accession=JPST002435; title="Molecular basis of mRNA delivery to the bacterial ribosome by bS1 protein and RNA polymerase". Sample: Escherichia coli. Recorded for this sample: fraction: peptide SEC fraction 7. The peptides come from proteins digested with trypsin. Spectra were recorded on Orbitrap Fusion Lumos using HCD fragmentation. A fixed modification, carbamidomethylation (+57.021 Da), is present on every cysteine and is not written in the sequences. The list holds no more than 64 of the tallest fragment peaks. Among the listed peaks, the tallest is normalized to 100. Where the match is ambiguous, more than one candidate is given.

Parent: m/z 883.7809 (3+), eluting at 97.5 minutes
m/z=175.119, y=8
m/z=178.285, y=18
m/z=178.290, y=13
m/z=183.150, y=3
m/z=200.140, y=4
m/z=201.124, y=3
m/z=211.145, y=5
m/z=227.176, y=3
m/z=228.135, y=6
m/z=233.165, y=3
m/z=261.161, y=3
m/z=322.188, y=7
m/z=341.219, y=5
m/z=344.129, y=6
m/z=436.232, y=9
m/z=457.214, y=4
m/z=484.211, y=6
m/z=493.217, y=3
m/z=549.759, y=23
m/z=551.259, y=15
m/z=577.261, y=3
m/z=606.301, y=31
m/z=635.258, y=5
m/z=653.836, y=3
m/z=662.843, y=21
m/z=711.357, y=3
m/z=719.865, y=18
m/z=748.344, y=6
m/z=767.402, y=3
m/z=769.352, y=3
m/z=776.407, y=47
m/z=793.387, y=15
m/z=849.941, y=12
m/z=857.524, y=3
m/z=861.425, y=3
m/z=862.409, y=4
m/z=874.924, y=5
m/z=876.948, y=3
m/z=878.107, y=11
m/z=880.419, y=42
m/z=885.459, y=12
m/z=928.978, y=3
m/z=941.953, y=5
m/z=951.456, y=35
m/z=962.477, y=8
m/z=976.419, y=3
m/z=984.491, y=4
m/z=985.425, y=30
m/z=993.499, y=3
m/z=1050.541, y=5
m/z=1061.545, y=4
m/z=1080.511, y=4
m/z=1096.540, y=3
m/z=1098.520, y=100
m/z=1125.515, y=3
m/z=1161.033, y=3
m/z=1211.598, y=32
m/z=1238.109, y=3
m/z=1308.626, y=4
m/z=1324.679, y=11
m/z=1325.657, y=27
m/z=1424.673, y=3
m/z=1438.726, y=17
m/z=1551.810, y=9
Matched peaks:
mz,ion
175.12,y1+
322.19,y2+
436.23,y3+
551.26,y4+
793.39,y6+
880.42,y7+
951.46,y8+
1325.66,y11+
769.35,b7+
985.43,b9+
493.22,b9++
1098.52,b10+
549.76,b10++
1211.60,b11+
606.30,b11++
1324.68,b12+
662.84,b12++
1438.73,b13+
719.87,b13++
1551.81,b14+
776.41,b14++
849.94,b15++
885.46,b16++
928.98,b17++
993.50,b18++
1238.11,b22++
862.41,y7-H2O+
1308.63,y11-NH3+
484.21,b9-H2O++
653.84,b12-H2O++
711.36,b13-NH3++
767.40,b14-H2O++
876.95,b16-NH3++
984.49,b18-H2O++
878.11,p-NH3+++
200.14,int IN-CO
227.18,int IL
228.14,int IN
341.22,int LLN
Suggested sequence: HINTTSDSEILLNIFASELDNFR 99%
Formula: C116H181N31O40 | Theoretical neutral mass: 2648.3082 Da | Explained intensity: 83% | Backbone bonds with an ion: 15 of 22 | From protein: Amidophosphoribosyltransferase (purF, P0AG16) | Taxon: Escherichia coli | Residues whose order the peaks leave open: H1-D7, S8-E9
Likely interfering peptide: FIEADFAQVDYTDAVTILENCGR, charge 3, m/z 883.09; its peaks: b2+ 261.16, y5+ 635.26, y6+ 748.34, y7+ 861.43, y8+ 962.48, y9+ 1061.55